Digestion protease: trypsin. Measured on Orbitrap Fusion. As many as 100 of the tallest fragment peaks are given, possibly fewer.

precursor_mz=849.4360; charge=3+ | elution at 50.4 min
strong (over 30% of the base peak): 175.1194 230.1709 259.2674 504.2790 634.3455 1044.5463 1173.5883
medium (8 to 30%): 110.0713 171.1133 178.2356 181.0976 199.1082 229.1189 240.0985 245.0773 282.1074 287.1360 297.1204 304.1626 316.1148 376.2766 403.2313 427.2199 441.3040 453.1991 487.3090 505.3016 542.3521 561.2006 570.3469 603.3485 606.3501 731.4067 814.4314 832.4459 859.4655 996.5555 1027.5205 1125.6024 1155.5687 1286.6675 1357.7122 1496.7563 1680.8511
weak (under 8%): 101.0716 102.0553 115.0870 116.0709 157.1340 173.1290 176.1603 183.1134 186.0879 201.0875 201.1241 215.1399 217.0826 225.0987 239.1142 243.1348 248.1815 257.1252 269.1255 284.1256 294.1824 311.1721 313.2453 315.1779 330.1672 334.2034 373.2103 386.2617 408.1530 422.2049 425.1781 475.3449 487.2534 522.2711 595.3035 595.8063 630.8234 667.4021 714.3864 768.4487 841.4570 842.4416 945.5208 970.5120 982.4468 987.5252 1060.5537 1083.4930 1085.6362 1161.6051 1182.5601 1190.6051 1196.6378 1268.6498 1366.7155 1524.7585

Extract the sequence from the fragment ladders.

At charge 3+, a precursor m/z of 849.4360 gives a neutral mass of 2545.286 Da.

Start at 19.018 (water plus a proton) and follow the y series from the C-terminus:
y1 175.1194: +156.1016 = R
y2 304.1626: +129.0432 = E
y3 403.2313: +99.0687 = V
y4 504.2790: +101.0477 = T
y5 603.3485: +99.0695 = V
y7 859.4655: +256.1170 = perhaps Q + Q
y8 987.5252: +128.0597 = Q
y9 1044.5463: +57.0211 = G
y10 1173.5883: +129.0420 = E
y11 1286.6675: +113.0792 = L/I
y12 1357.7122: +71.0447 = A
Intact peptide (MH+) less the final y ion: 1188.58 = a gap, left open

b ladder from the N-terminus, baseline proton = 1.007:
b2 505.3016: +504.2943 = tentatively K(+229.16) + M(+15.99), order unknown
b3 634.3455: +129.0439 = E
b5 832.4459: +198.1004 = tentatively P + T, order unknown
b7 1060.5537: +228.1078 = tentatively D + L/I, or E + V, or M + P, order unknown

b 1060.5537 plus y 1357.7122 differs from the neutral mass plus two protons by 129.03 = E

These steps get as far as (504.2943 Da)E(198.1004 Da)(228.1078 Da)EALEGQ(256.1170 Da)VTVER, leaving the gaps open. Mass does not tell L from I, so L stands for either.

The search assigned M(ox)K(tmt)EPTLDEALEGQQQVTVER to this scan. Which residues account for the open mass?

- M(ox)K(tmt): calculated 504.293, observed 504.2943
- PT: calculated 198.100, observed 198.1004
- LD: calculated 228.111, observed 228.1078
- QQ: calculated 256.117, observed 256.1170
Total: 2545.290 Da calculated, 2545.286 Da from the precursor.

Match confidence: 99%
Matched peaks: y1 +R = 175.1194 | y2 +E = 304.1626 | y3 +V = 403.2313 | y4 +T = 504.2790 | y5 +V = 603.3485 | y7 +QQ = 859.4655 | y8 +Q = 987.5252 | y9 +G = 1044.5463 | y10 +E = 1173.5883 | y11 +L = 1286.6675 | y12 +A = 1357.7122 | b2 +M(ox)K(tmt) = 505.3016 | b3 +E = 634.3455 | b5 +PT = 832.4459 | b7 +LD = 1060.5537 | b8++ +E = 595.3035 | b9++ +A = 630.8234 | y2-NH3 = 287.1360 | y4-NH3 = 487.2534 | y6-NH3 = 714.3864 | y7-H2O = 841.4570 | y7-NH3 = 842.4416 | y9-NH3 = 1027.5205 | y10-H2O = 1155.5687 | b2-CH4SO = 441.3040 | b3-CH4SO = 570.3469 | b4-CH4SO = 667.4021 | b5-CH4SO = 768.4487 | b5-H2O = 814.4314 | b7-CH4SO = 996.5555 | b7-NH3++ = 522.2711 | b8-CH4SO = 1125.6024 | b9-CH4SO = 1196.6378 | a3 = 606.3501 | int PT-CO = 171.1133 | int VT-CO = 173.1290 | int PT-H2O = 181.0976 | int VT-H2O = 183.1134 | int GQ = 186.0879 | int PT = 199.1082 | int EA = 201.0875 | int VT = 201.1241 | int TL = 215.1399 | int DE-CO = 217.0826 | int LD = 229.1189 | int LE = 243.1348 | int DE = 245.0773 | int QQ = 257.1252 | int DEA = 316.1148 | int TLD = 330.1672 | int PTLD = 427.2199 | int K(tmt)E = 487.3090 | immonium Q = 101.0716 | immonium E = 102.0553 | tag ion = 230.1709